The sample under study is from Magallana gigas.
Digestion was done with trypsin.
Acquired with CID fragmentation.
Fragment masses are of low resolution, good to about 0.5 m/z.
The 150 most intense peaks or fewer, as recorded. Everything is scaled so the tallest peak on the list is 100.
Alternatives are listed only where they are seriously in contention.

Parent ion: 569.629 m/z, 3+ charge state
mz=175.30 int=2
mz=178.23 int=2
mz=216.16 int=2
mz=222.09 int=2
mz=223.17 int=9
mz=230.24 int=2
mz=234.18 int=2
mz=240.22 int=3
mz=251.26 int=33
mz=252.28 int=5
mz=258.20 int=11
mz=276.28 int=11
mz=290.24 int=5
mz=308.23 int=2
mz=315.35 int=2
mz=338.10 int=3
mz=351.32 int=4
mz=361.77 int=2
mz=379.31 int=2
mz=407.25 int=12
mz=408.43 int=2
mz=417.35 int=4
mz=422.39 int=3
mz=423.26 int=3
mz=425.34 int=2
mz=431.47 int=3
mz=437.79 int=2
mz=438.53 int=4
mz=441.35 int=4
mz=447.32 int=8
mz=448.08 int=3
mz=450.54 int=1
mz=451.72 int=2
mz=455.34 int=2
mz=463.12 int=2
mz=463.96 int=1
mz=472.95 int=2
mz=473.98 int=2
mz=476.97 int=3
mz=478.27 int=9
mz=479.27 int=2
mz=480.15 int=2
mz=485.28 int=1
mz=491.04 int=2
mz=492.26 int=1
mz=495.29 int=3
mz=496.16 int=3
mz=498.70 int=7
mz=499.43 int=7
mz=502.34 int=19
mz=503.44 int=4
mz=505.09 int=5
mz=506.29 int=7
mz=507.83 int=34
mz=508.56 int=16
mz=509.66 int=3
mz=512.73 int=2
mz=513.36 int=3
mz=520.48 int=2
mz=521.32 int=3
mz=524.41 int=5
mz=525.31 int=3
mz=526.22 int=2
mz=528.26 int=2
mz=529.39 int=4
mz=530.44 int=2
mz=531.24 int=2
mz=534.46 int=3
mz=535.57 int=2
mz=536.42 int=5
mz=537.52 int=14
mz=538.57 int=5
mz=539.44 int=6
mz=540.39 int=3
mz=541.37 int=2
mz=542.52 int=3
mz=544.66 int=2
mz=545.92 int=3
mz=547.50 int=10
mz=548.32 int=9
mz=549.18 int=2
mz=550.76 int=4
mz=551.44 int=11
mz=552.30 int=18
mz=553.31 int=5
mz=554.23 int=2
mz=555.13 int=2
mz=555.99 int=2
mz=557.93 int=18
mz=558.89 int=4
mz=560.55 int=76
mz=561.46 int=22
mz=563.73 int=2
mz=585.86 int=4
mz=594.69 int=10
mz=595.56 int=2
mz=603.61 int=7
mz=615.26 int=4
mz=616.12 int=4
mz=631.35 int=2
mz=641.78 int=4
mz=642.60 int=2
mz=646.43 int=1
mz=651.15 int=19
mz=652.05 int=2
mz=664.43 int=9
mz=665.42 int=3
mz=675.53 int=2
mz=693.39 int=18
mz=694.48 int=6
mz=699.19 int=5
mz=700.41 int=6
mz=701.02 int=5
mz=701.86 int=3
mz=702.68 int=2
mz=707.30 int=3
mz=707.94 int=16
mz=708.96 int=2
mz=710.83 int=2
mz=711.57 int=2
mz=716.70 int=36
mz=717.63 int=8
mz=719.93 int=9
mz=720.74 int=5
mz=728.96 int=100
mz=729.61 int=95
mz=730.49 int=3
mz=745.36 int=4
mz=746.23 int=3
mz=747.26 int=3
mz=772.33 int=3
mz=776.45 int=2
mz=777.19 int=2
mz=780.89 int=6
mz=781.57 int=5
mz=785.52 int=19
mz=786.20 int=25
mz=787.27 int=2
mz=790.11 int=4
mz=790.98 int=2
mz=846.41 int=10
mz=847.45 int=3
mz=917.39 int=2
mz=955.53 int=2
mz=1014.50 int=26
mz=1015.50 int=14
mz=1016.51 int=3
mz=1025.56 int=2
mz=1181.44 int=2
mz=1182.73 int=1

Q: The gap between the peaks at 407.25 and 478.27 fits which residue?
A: Gap of 71.02 observed, consistent with residue mass 71.04 for alanine (A).

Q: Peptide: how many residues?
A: Length: 16 residues.

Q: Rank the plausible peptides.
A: HLGVASKPATNEPEEK (confidence 99%)

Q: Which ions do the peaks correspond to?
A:
* 276.28 = y2
* 502.34 = y4
* 745.36 = y6
* 846.41 = y7
* 917.39 = y8
* 1014.50 = y9
* 507.83 = y9^2+
* 651.15 = y12^2+
* 700.41 = y13^2+
* 728.96 = y14^2+
* 785.52 = y15^2+
* 251.26 = b2
* 407.25 = b4
* 478.27 = b5
* 693.39 = b7
* 716.70 = b14^2+
* 258.20 = y2-18
* 719.93 = y14-18^2+
* 290.24 = b3-18
* 547.50 = b6-18
* 223.17 = a2
* 408.43 = b4 isotope
* 479.27 = b5 isotope
* 503.44 = y4 isotope
* 694.48 = b7 isotope
* 847.45 = y7 isotope
* 1015.50 = y9 isotope

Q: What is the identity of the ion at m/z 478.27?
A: Peak at m/z 478.27, assigned b5: the first 5 residues (HLGVA), charge 1+.

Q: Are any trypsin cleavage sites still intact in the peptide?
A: None were missed.